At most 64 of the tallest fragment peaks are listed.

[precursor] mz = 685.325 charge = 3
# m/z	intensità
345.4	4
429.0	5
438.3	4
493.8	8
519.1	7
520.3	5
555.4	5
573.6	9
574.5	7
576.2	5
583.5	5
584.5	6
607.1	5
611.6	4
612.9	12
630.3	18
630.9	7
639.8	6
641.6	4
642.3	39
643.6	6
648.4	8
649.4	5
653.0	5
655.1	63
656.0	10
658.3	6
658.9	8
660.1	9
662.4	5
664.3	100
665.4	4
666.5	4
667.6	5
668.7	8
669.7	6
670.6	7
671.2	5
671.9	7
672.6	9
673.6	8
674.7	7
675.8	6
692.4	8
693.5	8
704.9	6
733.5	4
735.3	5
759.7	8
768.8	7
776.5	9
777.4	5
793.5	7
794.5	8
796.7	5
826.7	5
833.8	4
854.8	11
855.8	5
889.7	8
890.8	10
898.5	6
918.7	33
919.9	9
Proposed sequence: unknown
Measured neutral mass: 2052.953 Da

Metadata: Taxonomy: Mus musculus. Experimental condition: strain: C57BL/6J; material: soleus muscle; treatment: hypergravity. The protein sample was treated with trypsin for digestion. Spectra from LTQ Orbitrap Elite. MS2 resolution: low (0.5 m/z tolerance).